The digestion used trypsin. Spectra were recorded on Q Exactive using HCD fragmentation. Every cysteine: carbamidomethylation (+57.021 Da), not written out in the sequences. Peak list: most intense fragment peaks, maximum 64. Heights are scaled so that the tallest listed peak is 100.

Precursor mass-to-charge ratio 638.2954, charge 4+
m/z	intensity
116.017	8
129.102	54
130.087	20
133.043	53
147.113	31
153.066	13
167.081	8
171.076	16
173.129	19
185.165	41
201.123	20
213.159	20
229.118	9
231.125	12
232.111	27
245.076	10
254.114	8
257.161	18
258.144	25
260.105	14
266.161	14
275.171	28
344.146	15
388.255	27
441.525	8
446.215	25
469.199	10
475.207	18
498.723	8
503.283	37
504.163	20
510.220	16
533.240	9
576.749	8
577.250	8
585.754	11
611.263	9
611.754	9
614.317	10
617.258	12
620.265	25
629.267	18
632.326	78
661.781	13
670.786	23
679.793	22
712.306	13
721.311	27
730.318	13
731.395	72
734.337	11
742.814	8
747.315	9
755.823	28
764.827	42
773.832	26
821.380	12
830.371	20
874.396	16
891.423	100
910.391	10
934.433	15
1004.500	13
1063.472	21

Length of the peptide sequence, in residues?
Length: 22 residues.

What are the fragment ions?
y1 at 147.113 | y2 at 275.171 | y3 at 388.255 | y4 at 503.283 | y5 at 632.326 | y6 at 731.395 | y7 at 891.423 | y7(2+) at 446.215 | y8 at 1004.500 | b2 at 266.161 | b8(2+) at 498.723 | b10(2+) at 585.754 | b11(2+) at 629.267 | b12(2+) at 679.793 | b13(2+) at 730.318 | b14(2+) at 773.832 | b15(2+) at 830.371 | b16(2+) at 910.391 | y1-18 at 129.102 | y1-17 at 130.087 | y2-18 at 257.161 | y2-17 at 258.144 | y5-18 at 614.317 | y7-17 at 874.396 | b10-18(2+) at 576.749 | b11-18(2+) at 620.265 | b12-18(2+) at 670.786 | b13-18(2+) at 721.311 | b14-18(2+) at 764.827 | internal-SL-28 at 173.129 | internal-SL at 201.123 | internal-VE at 229.118 | internal-CV-28 at 232.111 | internal-ED at 245.076 | internal-CV at 260.105 | internal-VED at 344.146 | immonium C(cam) at 133.043 | b10-18(2+) isotope at 577.250

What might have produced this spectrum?
KHKDNEDESSSTTSLCVEDIQK (prob. 99%)

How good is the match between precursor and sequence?
By calculation the m/z is 638.2961, which means an error of -1.0 ppm.

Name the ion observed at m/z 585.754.
It is b10(2+) at m/z 585.754: the first 10 residues (KHKDNEDESS), charge 2+.

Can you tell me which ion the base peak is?
Ion: y7. m/z: 891.423. Corresponds to the last 7 residues (CVEDIQK), charge 1+.

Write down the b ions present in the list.
b2, b8, b10, b11, b12, b13, b14, b15 and b16.